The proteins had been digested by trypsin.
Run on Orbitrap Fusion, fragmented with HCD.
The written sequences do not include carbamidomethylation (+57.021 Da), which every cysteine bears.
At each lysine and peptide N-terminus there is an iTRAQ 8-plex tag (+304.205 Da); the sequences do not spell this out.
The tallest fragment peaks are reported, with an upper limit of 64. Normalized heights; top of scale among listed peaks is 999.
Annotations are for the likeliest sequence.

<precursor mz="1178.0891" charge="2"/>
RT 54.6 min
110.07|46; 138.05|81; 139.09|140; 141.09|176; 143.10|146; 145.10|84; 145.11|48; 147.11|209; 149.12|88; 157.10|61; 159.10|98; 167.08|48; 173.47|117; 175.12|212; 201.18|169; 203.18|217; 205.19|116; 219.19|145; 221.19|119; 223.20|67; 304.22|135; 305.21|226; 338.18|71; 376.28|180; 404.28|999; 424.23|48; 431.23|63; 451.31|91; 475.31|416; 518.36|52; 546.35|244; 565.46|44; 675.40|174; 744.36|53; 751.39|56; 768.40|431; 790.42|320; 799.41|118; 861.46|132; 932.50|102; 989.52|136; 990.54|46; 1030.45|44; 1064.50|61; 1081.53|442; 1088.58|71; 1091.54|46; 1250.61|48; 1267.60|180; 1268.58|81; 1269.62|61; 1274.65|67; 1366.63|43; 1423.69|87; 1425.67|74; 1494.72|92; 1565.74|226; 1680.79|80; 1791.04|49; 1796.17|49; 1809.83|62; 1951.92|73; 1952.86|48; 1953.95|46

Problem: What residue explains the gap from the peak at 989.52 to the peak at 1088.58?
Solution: Measured gap 99.06 versus residue mass 99.07: a match to valine (V).

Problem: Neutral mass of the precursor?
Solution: A neutral mass of 2354.164 Da follows from (m/z − 1.00728) × 2.

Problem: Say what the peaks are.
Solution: {"internal GV": 157.10, "y1": 175.12, "y2": 338.18, "a1": 376.28, "b1": 404.28, "internal PSVF": 431.23, "b2": 475.31, "a3": 518.36, "b3": 546.35, "b4": 675.40, "y6-NH3": 751.39, "y6": 768.40, "b5": 790.42, "b6": 861.46, "b7": 932.50, "b8": 989.52, "y9-NH3": 1064.50, "y9": 1081.53, "b9": 1088.58, "y11": 1267.60, "b11": 1274.65, "y13": 1423.69, "y14": 1494.72, "y15": 1565.74, "y16": 1680.79, "y17": 1809.83, "y19": 1951.92}

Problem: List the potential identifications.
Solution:
1. VAAEN[+0.9840]AAGVGEPSEPSVFYR	very strong

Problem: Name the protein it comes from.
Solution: Titin (A0A480SN35), residues 19751 to 19770; the same sequence is also encoded elsewhere (other genes: 19).

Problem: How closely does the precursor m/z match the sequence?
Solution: m/z calculated: 1178.0921. Resulting error: -2.6 ppm.

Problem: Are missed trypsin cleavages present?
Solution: None present.